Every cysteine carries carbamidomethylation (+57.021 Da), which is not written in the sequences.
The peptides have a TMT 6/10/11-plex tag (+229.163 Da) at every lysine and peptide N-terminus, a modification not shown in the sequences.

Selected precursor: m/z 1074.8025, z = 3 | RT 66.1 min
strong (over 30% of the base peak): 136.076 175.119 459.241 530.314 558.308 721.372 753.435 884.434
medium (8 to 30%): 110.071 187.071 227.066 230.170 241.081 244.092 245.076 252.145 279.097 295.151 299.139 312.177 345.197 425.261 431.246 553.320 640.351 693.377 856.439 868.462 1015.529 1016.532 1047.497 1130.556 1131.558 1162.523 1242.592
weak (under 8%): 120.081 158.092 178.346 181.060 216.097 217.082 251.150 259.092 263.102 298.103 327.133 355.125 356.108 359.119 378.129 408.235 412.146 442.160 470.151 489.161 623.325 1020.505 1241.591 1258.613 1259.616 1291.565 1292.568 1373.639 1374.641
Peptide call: DNVYYYDEEGGGEEDQDFDLSQLHR
Assignment confidence: near certain
Monoisotopic mass: 3221.3901 Da
Precursor error: -1.4 ppm
Intensity explained: 94%
Backbone bonds with an ion: 19 of 24
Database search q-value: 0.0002
Annotated peaks: 721.372 = b4, 558.308 = b3, 136.076 = immonium Y, 884.434 = b5, 530.314 = a3, 459.241 = b2, 175.119 = y1, 753.435 = y6, 1162.523 = b7, 640.351 = y5, 693.377 = a4, 312.177 = y2, 1016.532 = y8 M+1, 1015.529 = y8, 856.439 = a5, 345.197 = b1, 187.071 = internal-EG, 868.462 = y7, 244.092 = internal-DQ, 295.151 = y2-NH3, 245.076 = internal-DE, 1131.558 = y9 M+1, 425.261 = y3, 110.071 = immonium H, 241.081 = internal-EE-H2O, 1130.556 = y9, 299.139 = internal-YY-CO, 1047.497 = b6, 279.097 = internal-YD, 230.170 = intact tag, 553.320 = y4, 431.246 = a2, 1242.592 = y10-NH3 M+1, 227.066 = internal-DE-H2O, 1241.591 = y10-NH3, 1292.568 = b8 M+1, 1259.616 = y10 M+1, 120.081 = immonium F, 1374.641 = y11 M+1, 251.150 = internal-LH, 259.092 = internal-EE, 1258.613 = y10, 217.082 = internal-DE-CO, 442.160 = internal-YYD, 1291.565 = b8, 408.235 = y3-NH3, 158.092 = y1-NH3, 359.119 = internal-DQD, 327.133 = internal-YY, 378.129 = internal-DFD, 216.097 = internal-SQ, 623.325 = y5-NH3, 263.102 = internal-DF, 1373.639 = y11

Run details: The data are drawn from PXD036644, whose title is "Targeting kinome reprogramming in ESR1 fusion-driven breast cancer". Organisms in this study: Homo sapiens and Mus musculus. The sample: material: patient-derived xenograft tumor; clinical group: ER-positive breast cancer; fraction: 04. Proteolytic enzyme: trypsin. Instrument: LTQ Orbitrap; fragmentation: HCD.